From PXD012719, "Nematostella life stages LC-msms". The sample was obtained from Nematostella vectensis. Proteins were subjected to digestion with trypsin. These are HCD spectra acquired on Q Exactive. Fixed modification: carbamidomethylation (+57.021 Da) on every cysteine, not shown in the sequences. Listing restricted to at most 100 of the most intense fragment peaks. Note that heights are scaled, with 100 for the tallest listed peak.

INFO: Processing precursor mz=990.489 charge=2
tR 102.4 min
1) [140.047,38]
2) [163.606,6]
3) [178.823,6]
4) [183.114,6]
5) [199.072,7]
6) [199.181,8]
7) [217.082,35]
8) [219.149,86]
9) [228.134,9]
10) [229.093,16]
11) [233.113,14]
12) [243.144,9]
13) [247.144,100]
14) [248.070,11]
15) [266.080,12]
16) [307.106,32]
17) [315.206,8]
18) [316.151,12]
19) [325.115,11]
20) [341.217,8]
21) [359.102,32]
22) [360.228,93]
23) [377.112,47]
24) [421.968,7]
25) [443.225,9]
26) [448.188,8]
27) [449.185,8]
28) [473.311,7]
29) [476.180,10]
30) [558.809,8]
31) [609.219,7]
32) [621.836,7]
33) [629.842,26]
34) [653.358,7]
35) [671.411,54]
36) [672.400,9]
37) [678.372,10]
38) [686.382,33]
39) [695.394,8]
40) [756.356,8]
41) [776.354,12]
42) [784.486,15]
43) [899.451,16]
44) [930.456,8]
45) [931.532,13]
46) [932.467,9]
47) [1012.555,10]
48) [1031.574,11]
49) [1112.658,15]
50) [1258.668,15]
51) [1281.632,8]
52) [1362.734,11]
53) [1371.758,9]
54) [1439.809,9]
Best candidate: FVLINKDTVNNLCSEVD
Posterior probability: 99%
Theoretical neutral mass: 1978.9670 Da; Share of listed intensity explained: 61%; Cleavages seen: 8 of 16; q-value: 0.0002; Taxon: Nematostella vectensis; Neutral mass: 1978.963 Da; Order not shown by the fragments: F1-V2, N5-T8, V9-N11, S14-E15, V16-D17
Peak annotations:
DT-H2O internal	199.072
DT internal	217.082
a2	219.149
IN internal	228.134
NN internal	229.093
y2	233.113
NK internal	243.144
b2	247.144
CS internal	248.070
DTV internal	316.151
LIN internal	341.217
CSE-H2O internal	359.102
b3	360.228
CSE internal	377.112
y4	449.185
b4	473.311
CSEV internal	476.180
y5	609.219
b11++	629.842
b12++	686.382
b8	931.532
b11	1258.668
b12	1371.758